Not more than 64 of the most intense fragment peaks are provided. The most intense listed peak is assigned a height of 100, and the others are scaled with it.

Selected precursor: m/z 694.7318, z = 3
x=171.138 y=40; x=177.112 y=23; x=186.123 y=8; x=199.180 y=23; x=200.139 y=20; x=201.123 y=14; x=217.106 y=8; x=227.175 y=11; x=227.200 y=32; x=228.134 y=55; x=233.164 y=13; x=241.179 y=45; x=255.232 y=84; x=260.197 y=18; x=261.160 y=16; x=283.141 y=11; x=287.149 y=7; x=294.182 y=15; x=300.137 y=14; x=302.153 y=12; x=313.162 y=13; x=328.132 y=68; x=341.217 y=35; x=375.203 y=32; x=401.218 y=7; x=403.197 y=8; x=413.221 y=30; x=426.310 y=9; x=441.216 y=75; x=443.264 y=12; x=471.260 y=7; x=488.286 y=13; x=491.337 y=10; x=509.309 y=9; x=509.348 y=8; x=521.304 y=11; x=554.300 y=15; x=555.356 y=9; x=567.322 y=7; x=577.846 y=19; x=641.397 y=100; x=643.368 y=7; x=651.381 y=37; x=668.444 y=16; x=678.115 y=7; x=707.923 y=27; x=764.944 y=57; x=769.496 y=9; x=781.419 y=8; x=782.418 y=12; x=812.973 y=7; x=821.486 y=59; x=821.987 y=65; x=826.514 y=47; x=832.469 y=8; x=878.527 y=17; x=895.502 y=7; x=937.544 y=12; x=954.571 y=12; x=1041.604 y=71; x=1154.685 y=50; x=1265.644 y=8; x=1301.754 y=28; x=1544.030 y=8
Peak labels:
186.12  internal GK
199.18  internal LL-CO
200.14  internal LN-CO
201.12  internal LS
227.18  internal LL
228.13  internal LN
233.16  internal LF-CO
260.20  y2+
261.16  internal LF
283.14  internal PGQ
300.14  a3+
328.13  b3+
341.22  internal LLN
375.20  internal NLF
413.22  a4+
441.22  b4+
488.29  internal LNLF
521.30  y10++
554.30  b5+
577.85  y11++
641.40  y6+
651.38  y12++
707.92  y13++
764.94  y14++
769.50  y7+
781.42  b7+
812.97  y15-NH3++
821.49  y15++
821.99  y15++ isotope
826.51  y8+
937.54  y9-NH3+
954.57  y9+
1041.60  y10+
1154.69  y11+
1301.75  y12+
Peptide: C[+39.9949]ALLLNLFLSQGKPGQVLK
Est. probability: 70%
Runners-up: nothing close

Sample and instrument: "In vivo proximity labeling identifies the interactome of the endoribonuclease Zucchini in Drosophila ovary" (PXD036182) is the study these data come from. Organism of origin: Drosophila melanogaster. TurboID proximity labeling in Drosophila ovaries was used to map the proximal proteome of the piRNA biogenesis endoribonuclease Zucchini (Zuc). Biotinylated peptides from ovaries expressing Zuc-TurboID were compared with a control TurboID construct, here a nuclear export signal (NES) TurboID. Sample details: material: ovary; genotype: transgenic Zucchini-TurboID; treatment: bait: Zucchini-TurboID; extract: streptavidin-enriched biotinylated peptides. Protease used: trypsin. Instrument = Orbitrap Eclipse; fragmentation = HCD.